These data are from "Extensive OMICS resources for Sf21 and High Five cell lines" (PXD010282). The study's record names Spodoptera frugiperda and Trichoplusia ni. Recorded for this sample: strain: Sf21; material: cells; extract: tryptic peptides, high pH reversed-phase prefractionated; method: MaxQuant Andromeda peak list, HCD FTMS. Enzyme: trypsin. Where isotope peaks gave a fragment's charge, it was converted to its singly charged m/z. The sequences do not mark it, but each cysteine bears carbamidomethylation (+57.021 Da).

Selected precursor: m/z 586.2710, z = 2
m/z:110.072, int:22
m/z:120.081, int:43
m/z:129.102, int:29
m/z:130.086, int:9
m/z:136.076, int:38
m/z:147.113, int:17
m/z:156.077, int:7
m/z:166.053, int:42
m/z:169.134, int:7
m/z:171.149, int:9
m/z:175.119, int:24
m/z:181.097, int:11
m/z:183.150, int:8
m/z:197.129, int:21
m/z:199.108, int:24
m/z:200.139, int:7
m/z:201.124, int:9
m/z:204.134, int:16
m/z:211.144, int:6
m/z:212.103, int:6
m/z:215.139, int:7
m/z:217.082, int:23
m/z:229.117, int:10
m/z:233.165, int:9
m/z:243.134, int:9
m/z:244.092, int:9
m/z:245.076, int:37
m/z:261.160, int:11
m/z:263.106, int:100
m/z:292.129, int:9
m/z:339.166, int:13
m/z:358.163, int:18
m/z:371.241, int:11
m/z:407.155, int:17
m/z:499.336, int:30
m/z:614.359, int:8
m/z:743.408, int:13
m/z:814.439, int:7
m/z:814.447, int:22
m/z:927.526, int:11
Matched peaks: -
Leading candidate: unknown